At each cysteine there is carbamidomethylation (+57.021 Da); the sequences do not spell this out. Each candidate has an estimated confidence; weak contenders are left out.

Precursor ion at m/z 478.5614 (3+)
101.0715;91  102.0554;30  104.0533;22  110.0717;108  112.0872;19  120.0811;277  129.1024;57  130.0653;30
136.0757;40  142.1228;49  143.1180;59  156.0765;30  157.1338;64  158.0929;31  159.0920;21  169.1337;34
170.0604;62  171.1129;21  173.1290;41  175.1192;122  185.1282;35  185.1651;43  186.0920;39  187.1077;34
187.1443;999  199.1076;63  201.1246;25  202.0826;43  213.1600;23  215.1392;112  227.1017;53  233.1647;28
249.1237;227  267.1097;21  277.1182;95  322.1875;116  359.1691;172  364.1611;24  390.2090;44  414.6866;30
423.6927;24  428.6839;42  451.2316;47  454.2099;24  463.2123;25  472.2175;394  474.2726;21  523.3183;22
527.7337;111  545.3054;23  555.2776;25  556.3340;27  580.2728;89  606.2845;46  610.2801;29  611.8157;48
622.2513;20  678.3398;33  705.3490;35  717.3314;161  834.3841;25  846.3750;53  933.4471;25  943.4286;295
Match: TIFEPEHEEFR (99%)
Theoretical neutral mass: 1432.6623 Da | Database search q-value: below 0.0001 | Organism: Frankia alni
Fragment matches:
102.0554 Imm-E
110.0717 Imm-H
112.0872 Imm-R-NH3
120.0811 Imm-F
158.0929 y1-NH3
175.1192 y1
187.1443 a2
199.1076 EP-CO internal
215.1392 b2
227.1017 EP internal
249.1237 FE-CO internal
267.1097 EH internal
277.1182 FE internal
322.1875 y2
359.1691 y5^2+
364.1611 PEH internal
414.6866 y6-H2O^2+
423.6927 y6^2+
451.2316 y3
463.2123 y7-H2O^2+
472.2175 y7^2+
527.7337 y8-H2O^2+
580.2728 y4
622.2513 PEHEE internal
846.3750 y6
943.4286 y7

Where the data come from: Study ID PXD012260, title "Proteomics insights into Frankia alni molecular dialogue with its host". The analysed material came from Frankia alni ACN14a. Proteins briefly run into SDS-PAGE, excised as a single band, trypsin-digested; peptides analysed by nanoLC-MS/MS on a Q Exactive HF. Recorded for this sample: strain: ACN14a. Digestion enzyme: trypsin.